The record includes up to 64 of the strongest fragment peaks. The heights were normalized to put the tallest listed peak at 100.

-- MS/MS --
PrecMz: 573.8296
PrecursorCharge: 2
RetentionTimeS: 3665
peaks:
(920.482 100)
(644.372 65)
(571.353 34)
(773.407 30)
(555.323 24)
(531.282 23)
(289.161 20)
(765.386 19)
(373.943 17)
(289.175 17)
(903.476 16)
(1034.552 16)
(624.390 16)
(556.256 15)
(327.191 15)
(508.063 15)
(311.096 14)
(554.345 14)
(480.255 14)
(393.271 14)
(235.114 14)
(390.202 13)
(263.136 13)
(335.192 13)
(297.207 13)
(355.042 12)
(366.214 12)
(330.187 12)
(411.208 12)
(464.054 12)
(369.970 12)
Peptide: LIFELLENR
Confidence: 0.99
Theoretical neutral mass: 1145.6445 Da
Measured neutral mass: 1145.645 Da
Fragment matches: 920.482 is y7; 644.372 is y5; 773.407 is y6; 531.282 is y4; 289.161 is y2; 390.202 is int IFE

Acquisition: The sample was sourced from Arabidopsis thaliana. The sample: extract: IgG bead affinity purification, in-gel tryptic digest. Cleavage enzyme: trypsin. Instrument | maXis.